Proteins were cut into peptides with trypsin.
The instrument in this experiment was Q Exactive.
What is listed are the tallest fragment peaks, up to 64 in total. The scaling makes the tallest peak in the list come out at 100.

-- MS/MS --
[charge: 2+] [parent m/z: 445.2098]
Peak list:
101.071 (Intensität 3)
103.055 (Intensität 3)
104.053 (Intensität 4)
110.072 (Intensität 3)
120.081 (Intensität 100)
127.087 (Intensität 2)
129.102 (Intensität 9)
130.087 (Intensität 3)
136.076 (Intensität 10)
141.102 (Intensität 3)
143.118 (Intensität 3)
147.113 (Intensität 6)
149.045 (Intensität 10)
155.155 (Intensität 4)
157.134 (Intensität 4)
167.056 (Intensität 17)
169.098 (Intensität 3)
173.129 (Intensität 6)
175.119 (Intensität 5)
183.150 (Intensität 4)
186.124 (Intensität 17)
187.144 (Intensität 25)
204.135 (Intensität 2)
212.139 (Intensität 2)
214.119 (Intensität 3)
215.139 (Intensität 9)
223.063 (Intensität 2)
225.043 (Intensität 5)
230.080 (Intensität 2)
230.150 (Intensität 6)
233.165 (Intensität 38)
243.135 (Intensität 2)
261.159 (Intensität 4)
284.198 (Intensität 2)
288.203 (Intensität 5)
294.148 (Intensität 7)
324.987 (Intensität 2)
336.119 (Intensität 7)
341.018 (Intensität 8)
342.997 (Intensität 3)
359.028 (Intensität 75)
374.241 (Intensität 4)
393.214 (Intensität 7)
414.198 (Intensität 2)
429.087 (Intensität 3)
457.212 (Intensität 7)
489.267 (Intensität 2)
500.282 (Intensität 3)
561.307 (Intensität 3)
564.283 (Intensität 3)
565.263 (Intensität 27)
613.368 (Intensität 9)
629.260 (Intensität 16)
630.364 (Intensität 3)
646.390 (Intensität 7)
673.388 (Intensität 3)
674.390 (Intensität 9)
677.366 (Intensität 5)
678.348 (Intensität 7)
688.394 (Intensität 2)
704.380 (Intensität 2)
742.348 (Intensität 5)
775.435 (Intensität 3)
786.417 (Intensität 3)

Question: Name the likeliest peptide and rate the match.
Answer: FLGDYM[Oxidation]K
Confidence: near certain
Runners-up: none found

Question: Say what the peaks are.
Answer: 147.11 y1, 294.15 y2, 457.21 y3, 629.26 y5, 742.35 y6, 261.16 b2, 129.10 y1-H2O, 130.09 y1-NH3, 230.15 y2-CH4SO, 393.21 y3-CH4SO, 565.26 y5-CH4SO, 678.35 y6-CH4SO, 233.17 a2, 336.12 internal GDY, 104.05 imm. M, 120.08 imm. F, 136.08 imm. Y